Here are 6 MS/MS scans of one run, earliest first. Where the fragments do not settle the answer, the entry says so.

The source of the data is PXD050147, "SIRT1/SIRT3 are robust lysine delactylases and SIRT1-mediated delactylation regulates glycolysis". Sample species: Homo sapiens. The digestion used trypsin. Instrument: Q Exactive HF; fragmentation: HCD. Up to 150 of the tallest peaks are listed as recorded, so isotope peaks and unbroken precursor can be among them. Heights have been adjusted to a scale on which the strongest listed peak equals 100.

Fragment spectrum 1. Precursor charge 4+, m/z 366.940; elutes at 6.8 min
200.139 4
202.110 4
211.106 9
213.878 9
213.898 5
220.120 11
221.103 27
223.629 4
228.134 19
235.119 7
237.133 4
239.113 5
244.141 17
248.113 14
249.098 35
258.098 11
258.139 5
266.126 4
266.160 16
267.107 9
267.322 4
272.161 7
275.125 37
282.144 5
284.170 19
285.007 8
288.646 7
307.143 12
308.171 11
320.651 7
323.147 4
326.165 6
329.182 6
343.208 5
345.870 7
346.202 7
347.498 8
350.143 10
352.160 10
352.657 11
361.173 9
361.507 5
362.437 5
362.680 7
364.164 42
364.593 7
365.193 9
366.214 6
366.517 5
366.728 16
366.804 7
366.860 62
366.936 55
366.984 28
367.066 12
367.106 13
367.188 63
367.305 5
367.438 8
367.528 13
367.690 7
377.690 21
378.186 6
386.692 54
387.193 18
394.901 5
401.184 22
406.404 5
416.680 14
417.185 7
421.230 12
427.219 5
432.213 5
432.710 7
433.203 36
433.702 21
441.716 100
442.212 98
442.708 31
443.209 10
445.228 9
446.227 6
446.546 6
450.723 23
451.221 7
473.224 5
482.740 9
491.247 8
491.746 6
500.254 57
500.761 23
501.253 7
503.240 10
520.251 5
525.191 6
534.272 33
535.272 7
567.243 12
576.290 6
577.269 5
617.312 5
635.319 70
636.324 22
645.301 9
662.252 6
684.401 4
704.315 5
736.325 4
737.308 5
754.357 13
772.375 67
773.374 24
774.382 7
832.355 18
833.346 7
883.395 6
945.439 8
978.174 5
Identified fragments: p++++ 366.936, y2+ 284.170, b6+ 832.355, y2-H2O+ 266.160, b6++ 416.680, y3+ 421.230, b2+ 308.171, b5++ 352.160, b3+ 445.228, b7+ 945.439, b6++ M+1 417.185, p-NH3++++ 362.680, b3+ M+1 446.227, b3-H2O+ 427.219, b7++ 473.224, p-H2O++++ 362.437, y10+++ 432.213
Interpretation: K[Acetyl]HHEEEIVHHK (90%)
Intensity explained: 12%

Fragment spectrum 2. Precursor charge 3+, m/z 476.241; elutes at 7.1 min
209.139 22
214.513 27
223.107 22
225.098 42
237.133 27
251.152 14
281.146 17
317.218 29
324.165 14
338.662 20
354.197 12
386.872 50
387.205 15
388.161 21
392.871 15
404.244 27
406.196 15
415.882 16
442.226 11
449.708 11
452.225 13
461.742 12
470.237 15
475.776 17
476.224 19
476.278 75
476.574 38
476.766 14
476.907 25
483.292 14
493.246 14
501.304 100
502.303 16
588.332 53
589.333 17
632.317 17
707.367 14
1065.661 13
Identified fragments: y4+ 501.304, y5+ 588.332, SH internal 225.098, y2+ 317.218, y3+ 404.244, HV internal 237.133, HV-CO internal 209.139, a2+ 223.107, b3+ 388.161, y11++ 632.317, y5+ M+1 589.333, y4+ M+1 502.303, p-H2O+++ 470.237, y10+++ 392.871, y4-H2O+ 483.292, SHV internal 324.165, y4++ 251.152, y6-H2O+ 707.367, HVSQ internal 452.225, y8-H2O++ 461.742, y6-H2O++ 354.197, SPSK[Acetyl] internal 442.226
Interpretation: YSHVSQHSPSK[Acetyl]K (90%); YSHVSQHSPSKK[Acetyl] (5%)
Intensity explained: 58%

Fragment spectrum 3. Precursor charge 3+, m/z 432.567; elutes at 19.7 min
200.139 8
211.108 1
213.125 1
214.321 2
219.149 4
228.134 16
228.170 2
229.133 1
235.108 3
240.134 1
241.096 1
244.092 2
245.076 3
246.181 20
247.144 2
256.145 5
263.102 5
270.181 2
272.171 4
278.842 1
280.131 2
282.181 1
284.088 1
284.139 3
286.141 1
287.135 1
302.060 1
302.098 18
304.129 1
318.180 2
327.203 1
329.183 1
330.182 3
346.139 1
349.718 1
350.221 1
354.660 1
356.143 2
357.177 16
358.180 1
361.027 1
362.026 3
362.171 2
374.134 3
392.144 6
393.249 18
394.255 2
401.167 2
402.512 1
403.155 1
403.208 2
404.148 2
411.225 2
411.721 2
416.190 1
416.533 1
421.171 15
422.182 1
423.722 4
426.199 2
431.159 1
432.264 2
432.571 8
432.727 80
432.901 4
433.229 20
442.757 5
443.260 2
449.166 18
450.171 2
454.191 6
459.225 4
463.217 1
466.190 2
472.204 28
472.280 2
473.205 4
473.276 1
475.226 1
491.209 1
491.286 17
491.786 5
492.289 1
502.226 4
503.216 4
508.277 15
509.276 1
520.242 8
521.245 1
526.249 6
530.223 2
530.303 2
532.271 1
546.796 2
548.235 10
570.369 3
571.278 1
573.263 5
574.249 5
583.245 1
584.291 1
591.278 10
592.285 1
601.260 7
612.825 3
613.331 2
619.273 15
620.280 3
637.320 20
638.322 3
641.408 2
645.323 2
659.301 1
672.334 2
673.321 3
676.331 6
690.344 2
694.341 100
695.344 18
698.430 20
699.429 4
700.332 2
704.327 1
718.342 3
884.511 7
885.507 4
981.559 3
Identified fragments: y6+ 698.430, y8++ 491.286, y7+ 884.511, y8++ M+1 491.786, y7++ 442.757, y6+ M+1 699.429, y2+ 272.171, y7+ M+1 885.507, y11++ 612.825, y8+ 981.559, y4+ 570.369, y7++ M+1 443.260, y5+ 641.408, y11++ M+1 613.331, y9-H2O++ 546.796, y6++ 349.718, y8++ M+2 492.289
Interpretation: AGGEPWGAK[Acetyl]KPR (50%); AGGEPWGAKK[Acetyl]PR (40%)

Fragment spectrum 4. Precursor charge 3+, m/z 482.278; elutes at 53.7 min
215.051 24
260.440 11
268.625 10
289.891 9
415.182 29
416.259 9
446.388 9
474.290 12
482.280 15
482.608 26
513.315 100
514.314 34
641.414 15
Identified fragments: y4+ 513.315, y4+ M+1 514.314, b3+ 415.182, y5+ 641.414, p+++ 482.280, y3+ 416.259
Interpretation: K[Acetyl]EDLYLKPIQR (85%); [Acetyl]-KEDLYLKPIQR (5%)
Intensity explained: 67%

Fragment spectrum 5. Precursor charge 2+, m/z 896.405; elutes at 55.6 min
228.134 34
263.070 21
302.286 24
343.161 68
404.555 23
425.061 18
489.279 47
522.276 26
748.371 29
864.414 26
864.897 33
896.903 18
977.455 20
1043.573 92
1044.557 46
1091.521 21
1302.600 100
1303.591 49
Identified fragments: y11+ 1302.600, b3+ 343.161, y4+ 489.279, b2+ 228.134, y6+ 748.371, DM[Oxidation] internal 263.070, y8+ 977.455
Interpretation: GK[Acetyl]DM[Oxidation]PDLNDC[Carbamidomethyl]VSINR (90%)
Intensity explained: 46%

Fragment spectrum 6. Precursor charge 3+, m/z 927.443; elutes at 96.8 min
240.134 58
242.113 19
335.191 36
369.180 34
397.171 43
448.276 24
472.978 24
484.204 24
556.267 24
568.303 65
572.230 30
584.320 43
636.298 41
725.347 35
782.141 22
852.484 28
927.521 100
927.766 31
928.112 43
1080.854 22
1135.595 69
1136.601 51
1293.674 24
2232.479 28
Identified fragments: y11+ 1135.595, y11++ 568.303, y11+ M+1 1136.601, b4+ 397.171, b6-H2O+ 636.298, y3+ 335.191, b7+ 725.347, y8+ 852.484, y4+ 448.276, y13+ 1293.674, b5+ 484.204
Interpretation: [Gln->pyro-Glu]-QGEVSK[Acetyl]AASADSTTEGTPADGFTVLSTK (90%)
Intensity explained: 48%